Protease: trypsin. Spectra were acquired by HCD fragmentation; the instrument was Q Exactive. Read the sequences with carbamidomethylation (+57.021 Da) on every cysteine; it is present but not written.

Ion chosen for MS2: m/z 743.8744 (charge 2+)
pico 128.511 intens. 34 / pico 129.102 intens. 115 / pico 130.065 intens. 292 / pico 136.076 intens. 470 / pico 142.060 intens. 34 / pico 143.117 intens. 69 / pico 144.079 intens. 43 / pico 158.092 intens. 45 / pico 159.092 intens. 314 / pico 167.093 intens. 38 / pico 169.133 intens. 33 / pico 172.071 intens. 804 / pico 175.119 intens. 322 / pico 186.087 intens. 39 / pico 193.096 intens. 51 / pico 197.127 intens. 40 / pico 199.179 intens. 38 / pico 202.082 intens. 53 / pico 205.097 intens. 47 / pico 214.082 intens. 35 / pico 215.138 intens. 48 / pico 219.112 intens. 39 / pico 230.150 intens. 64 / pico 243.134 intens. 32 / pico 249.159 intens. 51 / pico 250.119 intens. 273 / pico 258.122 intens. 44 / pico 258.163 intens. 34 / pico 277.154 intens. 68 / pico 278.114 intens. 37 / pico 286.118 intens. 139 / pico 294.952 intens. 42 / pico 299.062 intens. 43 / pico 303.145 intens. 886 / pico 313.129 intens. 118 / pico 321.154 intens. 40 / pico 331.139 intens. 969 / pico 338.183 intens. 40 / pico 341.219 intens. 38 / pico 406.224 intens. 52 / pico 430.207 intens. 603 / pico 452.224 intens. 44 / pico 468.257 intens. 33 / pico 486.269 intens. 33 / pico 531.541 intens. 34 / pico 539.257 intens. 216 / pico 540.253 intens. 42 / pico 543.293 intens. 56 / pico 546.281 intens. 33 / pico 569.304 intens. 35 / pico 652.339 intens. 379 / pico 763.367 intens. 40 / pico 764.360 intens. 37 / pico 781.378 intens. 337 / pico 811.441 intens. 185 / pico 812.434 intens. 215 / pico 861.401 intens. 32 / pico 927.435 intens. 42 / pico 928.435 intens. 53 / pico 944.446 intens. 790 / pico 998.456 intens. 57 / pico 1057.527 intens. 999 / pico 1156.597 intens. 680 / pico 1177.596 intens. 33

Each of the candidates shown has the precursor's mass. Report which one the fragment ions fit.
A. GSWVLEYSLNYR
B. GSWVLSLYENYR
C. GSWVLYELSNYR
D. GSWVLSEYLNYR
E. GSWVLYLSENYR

It is C, GSWVLYELSNYR.

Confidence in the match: high, 99%
Marked peaks: 175.119 [y1+], 338.183 [y2+], 452.224 [y3+], 539.257 [y4+], 652.339 [y5+], 781.378 [y6+], 944.446 [y7+], 1057.527 [y8+], 1156.597 [y9+], 331.139 [b3+], 430.207 [b4+], 543.293 [b5+], 158.092 [y1-NH3+], 321.154 [y2-NH3+], 763.367 [y6-H2O+], 764.360 [y6-NH3+], 313.129 [b3-H2O+], 303.145 [a3+], 202.082 [internal SN], 215.138 [internal EL-CO], 243.134 [internal EL], 249.159 [internal LY-CO], 250.119 [internal NY-CO], 277.154 [internal LY], 278.114 [internal NY], 486.269 [internal SWVL], 136.076 [Y immonium], 159.092 [W immonium]